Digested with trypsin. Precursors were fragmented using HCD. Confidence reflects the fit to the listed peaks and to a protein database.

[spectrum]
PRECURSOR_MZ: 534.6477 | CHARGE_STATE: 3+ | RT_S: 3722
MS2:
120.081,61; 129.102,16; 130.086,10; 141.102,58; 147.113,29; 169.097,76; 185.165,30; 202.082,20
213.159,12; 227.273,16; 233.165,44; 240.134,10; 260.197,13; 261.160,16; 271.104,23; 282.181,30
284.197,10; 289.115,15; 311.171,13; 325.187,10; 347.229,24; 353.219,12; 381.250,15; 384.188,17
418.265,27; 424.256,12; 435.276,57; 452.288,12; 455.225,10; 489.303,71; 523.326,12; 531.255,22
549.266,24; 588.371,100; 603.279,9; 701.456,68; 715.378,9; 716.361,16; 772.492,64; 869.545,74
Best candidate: LFSNSLAPAIVAASIK [50%]; alternatively LFSNSLAPAIVAASLK [50%]
Annotation under the best match: 120.081 [immonium F], 129.102 [y1-H2O], 130.086 [y1-NH3], 141.102 [int. AP-CO], 147.113 [y1], 169.097 [int. AP], 185.165 [int. IV-CO], 202.082 [int. SN], 213.159 [int. IV], 233.165 [a2], 240.134 [int. APA], 260.197 [y2], 261.160 [b2], 271.104 [int. SNS-H2O], 282.181 [int. LAP], 284.197 [int. AIV], 289.115 [int. SNS], 347.229 [y3], 353.219 [int. LAPA], 381.250 [int. PAIV], 418.265 [y4], 435.276 [y9^2], 452.288 [int. PAIVA], 489.303 [y5], 523.326 [int. PAIVAA], 531.255 [b5-H2O], 549.266 [b5], 588.371 [y6], 701.456 [y7], 715.378 [b7-H2O], 716.361 [b7-NH3], 772.492 [y8], 869.545 [y9]